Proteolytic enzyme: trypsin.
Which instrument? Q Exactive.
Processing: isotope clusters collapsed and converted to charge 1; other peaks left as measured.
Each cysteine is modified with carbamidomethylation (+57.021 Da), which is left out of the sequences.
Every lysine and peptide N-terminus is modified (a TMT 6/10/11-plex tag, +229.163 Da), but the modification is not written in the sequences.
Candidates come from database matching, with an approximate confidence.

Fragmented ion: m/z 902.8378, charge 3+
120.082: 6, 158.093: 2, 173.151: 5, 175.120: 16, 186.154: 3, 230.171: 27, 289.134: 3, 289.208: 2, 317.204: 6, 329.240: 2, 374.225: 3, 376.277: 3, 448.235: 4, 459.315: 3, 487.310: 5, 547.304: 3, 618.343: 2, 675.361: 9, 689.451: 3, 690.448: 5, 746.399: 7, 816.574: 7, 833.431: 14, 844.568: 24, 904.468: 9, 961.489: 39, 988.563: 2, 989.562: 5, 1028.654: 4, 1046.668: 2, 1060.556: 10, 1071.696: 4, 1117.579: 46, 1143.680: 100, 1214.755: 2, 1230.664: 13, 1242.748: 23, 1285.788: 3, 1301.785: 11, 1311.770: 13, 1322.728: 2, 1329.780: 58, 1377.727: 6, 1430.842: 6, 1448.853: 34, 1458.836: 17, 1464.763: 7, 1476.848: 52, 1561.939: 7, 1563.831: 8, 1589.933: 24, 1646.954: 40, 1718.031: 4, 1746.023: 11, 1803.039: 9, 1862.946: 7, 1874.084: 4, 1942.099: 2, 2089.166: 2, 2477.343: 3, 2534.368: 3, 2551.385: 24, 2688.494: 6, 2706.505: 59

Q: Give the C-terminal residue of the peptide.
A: Arginine, written R.

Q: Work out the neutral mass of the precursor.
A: The calculation (m/z − 1.00728) × 3 returns 2705.492 Da.

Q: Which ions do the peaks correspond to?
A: y1 175.120 | y4 448.235 | y5 547.304 | y6 618.343 | y7 675.361 | y8 746.399 | y9 833.431 | y10 904.468 | y11 961.489 | y12 1060.556 | y13 1117.579 | y14 1230.664 | y15 1377.727 | y16 1464.763 | y17 1563.831 | y20 1862.946 | b1 317.204 | b2 374.225 | b3 487.310 | b4 844.568 | b6 1028.654 | b7 1143.680 | b8 1242.748 | b9 1329.780 | b10 1476.848 | b11 1589.933 | b12 1646.954 | b13 1746.023 | b14 1803.039 | b15 1874.084 | b18 2089.166 | y1-17 158.093 | y2-17 289.134 | b9-18 1311.770 | b10-18 1458.836 | a1 289.208 | a3 459.315 | a4 816.574 | a8 1214.755 | a9 1301.785 | a10 1448.853 | a11 1561.939 | a13 1718.031 | precursor 2706.505 | Imm-F 120.082 | tag ion 230.171

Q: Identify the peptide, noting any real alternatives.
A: SGLKPSDVSFIGVGASAGAVAAMR (confident)